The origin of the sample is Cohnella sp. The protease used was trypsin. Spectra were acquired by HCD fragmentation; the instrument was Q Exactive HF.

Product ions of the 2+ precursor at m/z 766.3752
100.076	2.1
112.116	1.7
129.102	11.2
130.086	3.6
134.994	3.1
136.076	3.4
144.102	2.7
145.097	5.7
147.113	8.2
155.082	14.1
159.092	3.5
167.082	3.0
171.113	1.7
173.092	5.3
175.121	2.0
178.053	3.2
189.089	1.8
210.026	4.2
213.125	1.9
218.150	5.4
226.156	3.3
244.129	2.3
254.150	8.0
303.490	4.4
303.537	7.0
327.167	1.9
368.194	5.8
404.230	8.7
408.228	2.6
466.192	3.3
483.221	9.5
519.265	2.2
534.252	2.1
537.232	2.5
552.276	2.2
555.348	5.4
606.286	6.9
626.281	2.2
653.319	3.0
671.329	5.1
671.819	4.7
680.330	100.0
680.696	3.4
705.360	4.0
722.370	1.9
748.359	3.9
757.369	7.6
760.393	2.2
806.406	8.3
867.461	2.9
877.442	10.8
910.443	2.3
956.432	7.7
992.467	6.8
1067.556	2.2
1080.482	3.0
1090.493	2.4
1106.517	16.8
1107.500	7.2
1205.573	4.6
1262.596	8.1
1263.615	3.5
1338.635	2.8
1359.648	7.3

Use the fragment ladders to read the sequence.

Taking the precursor at m/z 766.3752 with its charge of 2+, we get a neutral mass of 1530.736 Da.

y series from the C-terminal end, starting value H2O + H+ (19.018):
y1 147.113: +128.095 = K
y2 218.150: +71.037 = A
y3 404.230: +186.080 = W
y4 519.265: +115.035 = D
y5 606.286: +87.021 = S
y6 705.360: +99.074 = V
y7 806.406: +101.046 = T
y8 877.442: +71.036 = A
y9 992.467: +115.025 = D
y10 1106.517: +114.050 = N
y11 1205.573: +99.056 = V
y12 1262.596: +57.023 = G
y13 1359.648: +97.052 = P
From the last y ion to the intact peptide (MH+): 172.10 = a gap that may be A + T (this step gives no order)

b series read N-terminus first; origin at a proton (1.007):
b2 173.092: +172.085 = a gap that may be A + T (this step gives no order)
b4 327.167: +154.075 = a gap that may be G + P (this step gives no order)

Result: (172.085 Da)PGVNDATVSDWAK, incomplete where a mass is shown.

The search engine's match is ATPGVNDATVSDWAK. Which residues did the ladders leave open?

AT weighs 172.085, for the gap of 172.085.
The peptide's calculated mass is 1530.731 Da.

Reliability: 99%
Labelled peaks: y1-18 = 129.102, y1-17 = 130.086, a2 = 145.097, y1 = 147.113, b2-18 = 155.082, imm(W) = 159.092, b2 = 173.092, y2 = 218.150, internal-PGV = 254.150, b4 = 327.167, internal-PGVN = 368.194, y3 = 404.230, b5-18 = 408.228, internal-PGVND = 483.221, y4 = 519.265, y5 = 606.286, y13-18^2 = 671.329, y13-17^2 = 671.819, y13^2 = 680.330, y6 = 705.360, precursor-18^2 = 757.369, y7 = 806.406, y8 = 877.442, y9 = 992.467, y10 = 1106.517, y11 = 1205.573, y12 = 1262.596, y13 = 1359.648